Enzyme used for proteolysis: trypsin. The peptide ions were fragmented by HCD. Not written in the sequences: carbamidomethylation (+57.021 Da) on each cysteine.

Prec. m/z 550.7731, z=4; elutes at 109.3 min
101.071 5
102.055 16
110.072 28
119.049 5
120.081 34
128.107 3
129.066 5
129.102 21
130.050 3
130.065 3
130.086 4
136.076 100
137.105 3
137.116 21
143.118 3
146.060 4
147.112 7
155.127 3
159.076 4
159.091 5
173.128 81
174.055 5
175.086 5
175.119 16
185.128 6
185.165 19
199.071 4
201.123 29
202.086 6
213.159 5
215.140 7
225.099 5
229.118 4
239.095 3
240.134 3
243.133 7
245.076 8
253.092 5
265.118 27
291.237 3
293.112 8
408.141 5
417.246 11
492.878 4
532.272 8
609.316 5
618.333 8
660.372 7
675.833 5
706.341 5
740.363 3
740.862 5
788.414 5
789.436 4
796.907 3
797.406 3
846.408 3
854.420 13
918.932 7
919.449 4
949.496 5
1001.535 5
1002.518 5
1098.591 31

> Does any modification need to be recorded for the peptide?
No.

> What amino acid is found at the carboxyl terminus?
Arginine, written R.

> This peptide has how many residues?
Number of residues: 18.

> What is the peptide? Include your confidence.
{"SLYEDLEDHPNVQKDLER": "99%"}

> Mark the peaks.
[(175.119, "y1"), (417.246, "y3"), (532.272, "y4"), (660.372, "y5"), (1001.535, "y8"), (1098.591, "y9"), (618.333, "y10++"), (675.833, "y11++"), (740.363, "y12++"), (796.907, "y13++"), (854.420, "y14++"), (918.932, "y15++"), (201.123, "b2"), (609.316, "y10-H2O++"), (173.128, "a2"), (215.140, "internal LE-CO"), (225.099, "internal DH-CO"), (229.118, "internal DL"), (243.133, "internal LE"), (245.076, "internal ED"), (253.092, "internal DH"), (265.118, "internal YE-CO"), (293.112, "internal YE"), (408.141, "internal YED"), (101.071, "Q immonium"), (102.055, "E immonium"), (110.072, "H immonium"), (136.076, "Y immonium"), (797.406, "y13++ isotope")]

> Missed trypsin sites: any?
Missed cleavages: 1; C-terminal to K14.

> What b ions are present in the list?
b2.

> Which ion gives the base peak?
Ion Y immonium is the peak at m/z 136.076: the immonium ion of tyrosine.